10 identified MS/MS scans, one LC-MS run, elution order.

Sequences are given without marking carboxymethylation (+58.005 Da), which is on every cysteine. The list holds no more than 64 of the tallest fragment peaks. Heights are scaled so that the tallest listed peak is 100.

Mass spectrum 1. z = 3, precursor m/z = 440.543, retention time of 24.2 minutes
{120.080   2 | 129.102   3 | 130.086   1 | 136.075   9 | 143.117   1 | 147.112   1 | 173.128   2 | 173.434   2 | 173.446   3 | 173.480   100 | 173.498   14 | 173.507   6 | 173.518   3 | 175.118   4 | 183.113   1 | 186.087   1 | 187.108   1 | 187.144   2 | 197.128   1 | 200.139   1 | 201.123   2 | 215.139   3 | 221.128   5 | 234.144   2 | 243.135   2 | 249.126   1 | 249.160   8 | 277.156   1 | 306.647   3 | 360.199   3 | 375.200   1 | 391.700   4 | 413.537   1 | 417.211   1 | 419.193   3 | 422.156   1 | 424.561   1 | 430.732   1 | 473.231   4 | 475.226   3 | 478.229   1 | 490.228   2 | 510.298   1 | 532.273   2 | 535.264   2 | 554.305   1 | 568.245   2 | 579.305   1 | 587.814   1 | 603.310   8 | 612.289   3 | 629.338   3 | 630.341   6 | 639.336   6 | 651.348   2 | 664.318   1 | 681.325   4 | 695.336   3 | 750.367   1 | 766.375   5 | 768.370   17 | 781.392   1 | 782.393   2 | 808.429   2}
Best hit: M[+15.9949]NLYGLHDGQR [90%]
Annotated peaks: 136.075 imm. Y; 175.118 y1; 473.231 y8 2+; 391.700 y7 2+; 306.647 y5 2+; 360.199 y3; 612.289 y5; 475.226 y4; 782.393 y7

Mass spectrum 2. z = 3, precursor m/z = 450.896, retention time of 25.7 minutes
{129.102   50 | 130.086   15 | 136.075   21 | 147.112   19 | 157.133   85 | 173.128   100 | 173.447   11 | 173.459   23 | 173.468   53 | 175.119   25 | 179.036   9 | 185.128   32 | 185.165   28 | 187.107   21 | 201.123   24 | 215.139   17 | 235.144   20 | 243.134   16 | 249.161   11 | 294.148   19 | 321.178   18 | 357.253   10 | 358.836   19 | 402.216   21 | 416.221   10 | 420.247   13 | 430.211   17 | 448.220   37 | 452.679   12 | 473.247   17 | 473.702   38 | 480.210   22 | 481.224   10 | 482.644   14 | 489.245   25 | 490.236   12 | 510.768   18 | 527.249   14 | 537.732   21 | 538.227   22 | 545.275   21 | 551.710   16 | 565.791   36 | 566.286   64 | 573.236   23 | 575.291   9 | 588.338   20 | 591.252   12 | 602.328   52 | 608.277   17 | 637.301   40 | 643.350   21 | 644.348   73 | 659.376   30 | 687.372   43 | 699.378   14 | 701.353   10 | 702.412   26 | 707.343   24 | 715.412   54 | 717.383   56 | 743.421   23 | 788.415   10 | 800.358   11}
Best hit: KFGDPVVQADM[+15.9949]K [99%]
Annotated peaks: 644.348 b6; 715.412 a7; 129.102 y1-H2O; 448.220 b4; 707.343 y6; 743.421 b7; 480.210 y4; 545.275 b5; 147.112 y1; 294.148 y2; 608.277 y5; 430.211 b4-H2O; 130.086 y1-NH3; 591.252 y5-NH3

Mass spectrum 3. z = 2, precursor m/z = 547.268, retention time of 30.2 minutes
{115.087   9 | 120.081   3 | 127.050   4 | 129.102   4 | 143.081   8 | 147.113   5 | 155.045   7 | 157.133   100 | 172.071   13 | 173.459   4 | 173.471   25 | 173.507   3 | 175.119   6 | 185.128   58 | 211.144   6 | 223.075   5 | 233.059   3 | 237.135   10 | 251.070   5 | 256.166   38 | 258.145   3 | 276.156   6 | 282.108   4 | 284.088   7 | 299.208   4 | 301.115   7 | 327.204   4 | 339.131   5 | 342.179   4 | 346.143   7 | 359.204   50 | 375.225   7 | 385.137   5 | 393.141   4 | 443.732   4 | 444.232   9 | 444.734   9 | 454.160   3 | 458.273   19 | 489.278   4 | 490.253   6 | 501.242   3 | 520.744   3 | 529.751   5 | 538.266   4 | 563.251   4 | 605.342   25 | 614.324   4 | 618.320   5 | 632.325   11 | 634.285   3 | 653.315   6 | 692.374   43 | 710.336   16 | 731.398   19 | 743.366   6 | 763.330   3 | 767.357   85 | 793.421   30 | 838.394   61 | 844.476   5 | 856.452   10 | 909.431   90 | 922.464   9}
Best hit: GNETSFVPSR [99%]
Annotated peaks: 359.204 y3; 692.374 y6; 793.421 y7; 605.342 y5; 458.273 y4; 172.071 b2; 922.464 y8; 284.088 b3-NH3; 301.115 b3; 155.045 b2-NH3; 175.119 y1; 385.137 b4-NH3; 538.266 precursor-H2O 2+; 342.179 y3-NH3; 120.081 imm. F

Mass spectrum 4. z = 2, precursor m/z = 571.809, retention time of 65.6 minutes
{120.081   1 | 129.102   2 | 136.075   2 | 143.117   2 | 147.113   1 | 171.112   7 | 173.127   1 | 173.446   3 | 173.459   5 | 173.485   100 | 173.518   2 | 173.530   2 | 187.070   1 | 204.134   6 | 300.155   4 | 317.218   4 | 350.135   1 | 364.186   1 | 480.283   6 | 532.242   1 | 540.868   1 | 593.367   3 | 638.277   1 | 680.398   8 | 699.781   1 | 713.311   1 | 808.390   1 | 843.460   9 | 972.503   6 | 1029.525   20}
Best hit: IGEYSLYIGK [99%]
Annotated peaks: 1029.525 y9; 843.460 y7; 680.398 y6; 171.112 b2; 204.134 y2; 972.503 y8; 480.283 y4; 317.218 y3; 300.155 b3; 593.367 y5; 143.117 a2; 136.075 imm. Y; 129.102 y1-H2O; 364.186 YSL internal; 350.135 GEY internal; 147.113 y1; 808.390 b7-H2O; 532.242 b5-H2O

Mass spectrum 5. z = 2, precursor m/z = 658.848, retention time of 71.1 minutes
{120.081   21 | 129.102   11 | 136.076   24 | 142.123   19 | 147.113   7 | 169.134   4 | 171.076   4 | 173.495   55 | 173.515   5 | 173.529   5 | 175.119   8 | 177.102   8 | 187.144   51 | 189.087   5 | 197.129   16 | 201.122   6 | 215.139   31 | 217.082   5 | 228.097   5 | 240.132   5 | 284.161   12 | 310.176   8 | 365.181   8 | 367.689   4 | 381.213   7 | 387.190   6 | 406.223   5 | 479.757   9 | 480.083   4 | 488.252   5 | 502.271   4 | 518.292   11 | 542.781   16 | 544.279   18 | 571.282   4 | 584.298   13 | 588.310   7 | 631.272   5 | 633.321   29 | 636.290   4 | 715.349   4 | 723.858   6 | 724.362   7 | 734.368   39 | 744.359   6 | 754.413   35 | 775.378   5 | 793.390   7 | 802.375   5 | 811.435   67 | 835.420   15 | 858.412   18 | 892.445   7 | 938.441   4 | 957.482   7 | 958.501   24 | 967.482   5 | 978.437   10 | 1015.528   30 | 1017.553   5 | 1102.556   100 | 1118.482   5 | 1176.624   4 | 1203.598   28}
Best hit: ITSGFGPIYAYK [99%]
Annotated peaks: 1102.556 y10; 811.435 y7; 187.144 a2; 754.413 y6; 215.139 b2; 1015.528 y9; 1203.598 y11; 958.501 y8; 136.076 imm. Y; 120.081 imm. F; 544.279 y4; 542.781 y10-H2O 2+; 197.129 b2-H2O; 284.161 b3-H2O; 129.102 y1-H2O; 479.757 y8 2+; 310.176 y2; 147.113 y1; 381.213 y3; 406.223 y7 2+; 189.087 TS internal; 488.252 b5-H2O; 171.076 TS-H2O internal

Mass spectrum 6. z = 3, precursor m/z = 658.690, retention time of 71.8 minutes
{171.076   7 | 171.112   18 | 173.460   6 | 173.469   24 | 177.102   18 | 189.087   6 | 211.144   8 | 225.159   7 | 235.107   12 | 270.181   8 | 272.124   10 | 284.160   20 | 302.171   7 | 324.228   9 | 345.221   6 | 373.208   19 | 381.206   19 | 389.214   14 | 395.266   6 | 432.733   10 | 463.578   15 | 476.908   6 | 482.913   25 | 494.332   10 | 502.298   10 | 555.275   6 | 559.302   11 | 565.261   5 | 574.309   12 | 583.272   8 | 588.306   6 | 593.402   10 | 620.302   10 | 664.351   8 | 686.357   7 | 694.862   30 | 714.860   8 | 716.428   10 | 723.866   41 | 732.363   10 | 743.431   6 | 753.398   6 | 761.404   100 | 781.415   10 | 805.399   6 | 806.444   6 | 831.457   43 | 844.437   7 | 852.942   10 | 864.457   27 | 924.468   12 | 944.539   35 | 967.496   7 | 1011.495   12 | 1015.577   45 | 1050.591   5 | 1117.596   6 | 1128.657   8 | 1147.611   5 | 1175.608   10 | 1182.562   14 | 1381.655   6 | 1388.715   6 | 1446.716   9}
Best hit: VAVPLIAQGNSYPSETTVK [90%]
Annotated peaks: 761.404 y7; 381.206 y7 2+; 171.112 b2; 1182.562 y11; 924.468 y8; 1011.495 y9; 559.302 y5-H2O; 852.942 y16 2+; 593.402 b6; 324.228 PLI internal; 583.272 y11-NH3 2+; 664.351 y6; 270.181 b3; 844.437 y16-NH3 2+; 395.266 PLIA internal; 1381.655 y13; 1050.591 b11
Probably mixed in: TSIAIDTIINQK/2 at m/z 658.87, with 189.087 b2; 302.171 b3; 373.208 b4; 389.214 y3; 502.298 y4; 716.428 y6; 831.457 y7; 944.539 y8; 1015.577 y9; 1128.657 y10

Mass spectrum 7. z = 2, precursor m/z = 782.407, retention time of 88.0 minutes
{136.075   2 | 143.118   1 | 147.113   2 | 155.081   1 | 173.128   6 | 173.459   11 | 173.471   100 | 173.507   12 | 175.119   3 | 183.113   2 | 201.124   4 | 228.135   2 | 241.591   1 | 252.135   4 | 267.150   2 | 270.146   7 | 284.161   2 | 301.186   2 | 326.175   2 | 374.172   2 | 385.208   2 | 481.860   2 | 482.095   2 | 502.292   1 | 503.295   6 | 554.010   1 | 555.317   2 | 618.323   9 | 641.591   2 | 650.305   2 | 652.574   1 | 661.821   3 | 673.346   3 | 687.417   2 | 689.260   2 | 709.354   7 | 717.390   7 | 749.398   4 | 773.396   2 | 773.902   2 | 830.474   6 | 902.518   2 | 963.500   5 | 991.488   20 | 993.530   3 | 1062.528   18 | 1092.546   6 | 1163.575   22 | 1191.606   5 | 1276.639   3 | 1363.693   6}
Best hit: VTSLTACLVDQSLR [99%]
Annotated peaks: 1163.575 y10; 991.488 y8; 1062.528 y9; 618.323 y5; 270.146 b3-H2O; 717.390 y6; 1363.693 y12; 503.295 y4; 830.474 y7; 173.128 a2; 201.124 b2; 673.346 y12-H2O 2+; 175.119 y1; 374.172 CLV internal; 183.113 b2-H2O; 773.902 precursor-NH3 2+; 555.317 b6-H2O; 773.396 precursor-H2O 2+; 502.292 b5

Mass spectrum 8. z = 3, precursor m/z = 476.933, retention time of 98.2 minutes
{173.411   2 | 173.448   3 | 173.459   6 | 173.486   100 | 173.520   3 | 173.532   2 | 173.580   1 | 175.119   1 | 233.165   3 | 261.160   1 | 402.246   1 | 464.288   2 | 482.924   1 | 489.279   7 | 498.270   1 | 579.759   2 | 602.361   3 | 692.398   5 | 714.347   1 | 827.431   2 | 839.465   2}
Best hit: IPPGVFSELSNLR [90%]
Annotated peaks: 489.279 y4; 602.361 y5; 827.431 b8; 464.288 b5; 402.246 y3; 175.119 y1

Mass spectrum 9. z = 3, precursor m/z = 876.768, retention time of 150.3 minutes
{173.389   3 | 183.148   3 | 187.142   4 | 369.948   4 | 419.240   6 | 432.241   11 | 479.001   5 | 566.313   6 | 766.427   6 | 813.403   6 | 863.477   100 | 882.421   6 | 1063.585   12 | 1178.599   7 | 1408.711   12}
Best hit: ITCVYDPLGTVTEDSLPSLFFPR [90%]
Annotated peaks: 863.477 y7; 1063.585 y9; 1408.711 y12; 432.241 y7 2+; 419.240 y3; 566.313 y4; 766.427 y6; 187.142 a2

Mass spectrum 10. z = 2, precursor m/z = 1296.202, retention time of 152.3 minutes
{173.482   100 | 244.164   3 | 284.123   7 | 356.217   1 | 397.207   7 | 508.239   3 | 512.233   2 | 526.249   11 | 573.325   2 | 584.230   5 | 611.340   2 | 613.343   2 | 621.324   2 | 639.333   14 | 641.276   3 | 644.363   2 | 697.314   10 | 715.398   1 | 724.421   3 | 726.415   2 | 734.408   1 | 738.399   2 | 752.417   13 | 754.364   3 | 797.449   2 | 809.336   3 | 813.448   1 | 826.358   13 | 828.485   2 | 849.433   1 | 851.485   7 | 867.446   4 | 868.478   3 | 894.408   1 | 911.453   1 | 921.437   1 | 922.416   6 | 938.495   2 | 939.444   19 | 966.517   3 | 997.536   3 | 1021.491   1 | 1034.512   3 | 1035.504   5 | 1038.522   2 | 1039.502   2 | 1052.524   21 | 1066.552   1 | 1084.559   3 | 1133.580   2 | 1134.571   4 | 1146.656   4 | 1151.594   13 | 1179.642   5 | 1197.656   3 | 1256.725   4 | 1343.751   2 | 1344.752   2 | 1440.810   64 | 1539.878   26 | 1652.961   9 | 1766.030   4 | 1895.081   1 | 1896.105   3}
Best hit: NADPGELELIVPSPAFILAAESLPK [99%]
Annotated peaks: 1440.810 y14; 1539.878 y15; 1052.524 b10; 939.444 b9; 639.333 PGELEL internal; 826.358 b8; 1151.594 b11; 526.249 PGELE internal; 697.314 b7; 1652.961 y16; 284.123 ADP internal; 397.207 PGEL internal; 922.416 b9-NH3; 584.230 b6; 1035.504 b10-NH3; 1134.571 b11-NH3; 1256.725 y12; 1034.512 b10-H2O; 244.164 y2; 809.336 b8-NH3; 644.363 y6; 1133.580 b11-H2O; 828.485 y8; 573.325 y5; 1344.752 y13 isotope; 1343.751 y13; 715.398 y7; 356.217 LEL internal; 921.437 b9-H2O; 1895.081 y18

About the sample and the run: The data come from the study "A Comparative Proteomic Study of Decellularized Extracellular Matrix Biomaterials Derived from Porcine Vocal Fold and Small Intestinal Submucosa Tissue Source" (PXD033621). The sample under study is from Sus scrofa. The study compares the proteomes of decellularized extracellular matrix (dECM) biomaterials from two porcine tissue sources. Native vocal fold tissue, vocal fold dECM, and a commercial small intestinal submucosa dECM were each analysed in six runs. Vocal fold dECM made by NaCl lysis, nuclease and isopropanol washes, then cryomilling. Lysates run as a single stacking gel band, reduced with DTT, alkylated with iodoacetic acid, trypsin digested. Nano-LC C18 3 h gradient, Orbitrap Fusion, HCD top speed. Sample details: material: small intestinal submucosa; treatment: decellularized (commercial). Peptides were generated by digestion with trypsin. Mass spectrometer: Orbitrap Fusion.